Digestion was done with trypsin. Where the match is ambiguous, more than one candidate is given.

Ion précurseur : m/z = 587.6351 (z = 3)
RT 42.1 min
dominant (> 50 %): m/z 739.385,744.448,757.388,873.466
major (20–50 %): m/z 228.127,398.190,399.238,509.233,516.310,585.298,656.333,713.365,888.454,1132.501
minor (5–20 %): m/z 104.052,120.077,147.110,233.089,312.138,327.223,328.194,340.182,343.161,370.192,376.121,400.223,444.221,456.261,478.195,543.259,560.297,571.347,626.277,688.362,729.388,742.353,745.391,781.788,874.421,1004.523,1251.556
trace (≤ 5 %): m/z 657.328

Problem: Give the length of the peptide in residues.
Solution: The peptide is 16 residues long.

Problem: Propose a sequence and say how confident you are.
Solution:
* LGREEATMEDIVQAAK (near certain, 99%)

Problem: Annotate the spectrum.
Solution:
ion	m/z
M immonium	104.052
y1	147.110
b3	327.223
internal-DIV	328.194
b7-H2O^2	370.192
internal-MED	376.121
y4-H2O	399.238
y4-NH3	400.223
b4	456.261
b9^2	509.233
y5	516.310
b5	585.298
b6	656.333
b6 M+1	657.328
a7	729.388
b7-H2O	739.385
y7	744.448
b7	757.388
y8	873.466
b8	888.454
y9	1004.523
b10	1132.501

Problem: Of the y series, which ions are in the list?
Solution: y1, y5, y7, y8 and y9.